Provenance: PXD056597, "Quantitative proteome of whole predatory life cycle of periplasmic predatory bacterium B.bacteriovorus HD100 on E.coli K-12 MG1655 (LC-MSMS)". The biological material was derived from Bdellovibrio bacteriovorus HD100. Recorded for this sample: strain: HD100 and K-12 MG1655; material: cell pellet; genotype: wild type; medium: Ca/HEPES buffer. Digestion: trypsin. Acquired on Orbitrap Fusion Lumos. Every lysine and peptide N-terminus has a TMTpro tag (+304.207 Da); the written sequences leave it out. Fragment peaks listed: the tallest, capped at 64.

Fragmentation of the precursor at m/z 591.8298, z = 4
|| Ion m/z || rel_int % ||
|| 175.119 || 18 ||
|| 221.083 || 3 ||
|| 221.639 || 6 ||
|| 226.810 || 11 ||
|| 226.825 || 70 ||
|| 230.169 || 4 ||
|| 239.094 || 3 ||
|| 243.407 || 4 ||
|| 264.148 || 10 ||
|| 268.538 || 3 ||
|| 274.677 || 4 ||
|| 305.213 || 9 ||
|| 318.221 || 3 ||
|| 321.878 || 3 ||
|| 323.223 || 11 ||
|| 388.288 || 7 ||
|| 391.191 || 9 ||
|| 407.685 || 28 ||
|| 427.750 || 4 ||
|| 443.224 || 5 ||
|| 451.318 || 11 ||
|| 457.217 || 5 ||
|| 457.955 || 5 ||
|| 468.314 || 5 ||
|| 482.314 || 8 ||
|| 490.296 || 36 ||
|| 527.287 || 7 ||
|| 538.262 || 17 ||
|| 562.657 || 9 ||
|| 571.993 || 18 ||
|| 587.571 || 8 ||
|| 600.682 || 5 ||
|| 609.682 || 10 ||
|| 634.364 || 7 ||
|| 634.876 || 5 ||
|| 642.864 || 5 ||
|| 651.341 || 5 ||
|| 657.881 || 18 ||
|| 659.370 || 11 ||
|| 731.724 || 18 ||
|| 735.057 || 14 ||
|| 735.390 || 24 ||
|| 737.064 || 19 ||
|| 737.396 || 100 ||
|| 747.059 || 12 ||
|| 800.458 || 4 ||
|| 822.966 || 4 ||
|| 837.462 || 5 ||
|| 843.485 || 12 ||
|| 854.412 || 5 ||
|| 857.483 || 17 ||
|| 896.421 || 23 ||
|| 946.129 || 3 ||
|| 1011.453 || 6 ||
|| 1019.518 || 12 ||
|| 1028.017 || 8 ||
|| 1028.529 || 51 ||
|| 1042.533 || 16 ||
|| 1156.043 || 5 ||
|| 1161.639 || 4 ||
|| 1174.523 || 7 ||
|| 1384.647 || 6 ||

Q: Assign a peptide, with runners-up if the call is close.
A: SRKPIYDMNIFSER (99%)

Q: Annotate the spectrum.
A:
ion	m/z
y1 +R	175.119
y3 +SE	391.191
y4 +F	538.262
y5 +I	651.341
y7 +MN	896.421
y8 +D	1011.453
y9 +Y	1174.523
y11 +PI	1384.647
b2++ +SR	274.677
b7+++	490.296
b8++ +M	800.458
b9++ +N	857.483
b9+++	571.993
b10+++ +I	609.682
b3-NH3++	482.314
precursor-NH3++++	587.571
cleaved tag	305.213